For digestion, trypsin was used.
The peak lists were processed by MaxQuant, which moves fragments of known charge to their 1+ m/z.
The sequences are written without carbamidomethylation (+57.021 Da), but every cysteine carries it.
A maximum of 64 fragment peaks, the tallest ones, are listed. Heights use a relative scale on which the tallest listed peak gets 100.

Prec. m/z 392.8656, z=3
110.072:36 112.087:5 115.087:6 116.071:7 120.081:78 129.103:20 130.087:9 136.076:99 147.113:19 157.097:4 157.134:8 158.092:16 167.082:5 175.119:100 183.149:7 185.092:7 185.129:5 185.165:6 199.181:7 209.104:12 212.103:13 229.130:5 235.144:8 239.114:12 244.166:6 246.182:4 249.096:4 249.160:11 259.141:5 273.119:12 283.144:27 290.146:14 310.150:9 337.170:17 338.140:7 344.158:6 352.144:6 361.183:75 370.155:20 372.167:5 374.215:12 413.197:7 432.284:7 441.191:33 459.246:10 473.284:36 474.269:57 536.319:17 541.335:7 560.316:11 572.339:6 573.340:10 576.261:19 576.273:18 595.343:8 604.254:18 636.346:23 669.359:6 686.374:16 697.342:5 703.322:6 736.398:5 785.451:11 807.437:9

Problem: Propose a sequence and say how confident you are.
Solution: MTHAYVLADR
Posterior probability: 0.99
Also possible: n/a

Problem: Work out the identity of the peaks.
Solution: 110.072 -> imm. H; 112.087 -> imm. R-NH3; 136.076 -> imm. Y; 157.134 -> internal LA-CO; 158.092 -> y1-NH3+; 175.119 -> y1+; 185.129 -> internal LA; 209.104 -> internal HA; 239.114 -> internal TH; 273.119 -> y2-NH3+; 290.146 -> y2+; 310.150 -> internal THA; 344.158 -> y3-NH3+; 352.144 -> b3-H2O+; 361.183 -> y3+; 370.155 -> b3+; 372.167 -> internal HAY; 413.197 -> a4+; 441.191 -> b4+; 474.269 -> y4+; 573.340 -> y5+; 576.261 -> a5+; 604.254 -> b5+; 703.322 -> b6+; 736.398 -> y6+; 807.437 -> y7+

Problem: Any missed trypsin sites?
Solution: Zero missed sites.

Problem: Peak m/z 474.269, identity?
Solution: Ion: y4+. m/z: 474.269. Corresponds to the last 4 residues (LADR), charge 1+.

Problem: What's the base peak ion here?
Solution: Peak at m/z 175.119, assigned y1+: the last residue (R), charge 1+.

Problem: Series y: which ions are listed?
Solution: y1, y2, y3, y4, y5, y6 and y7.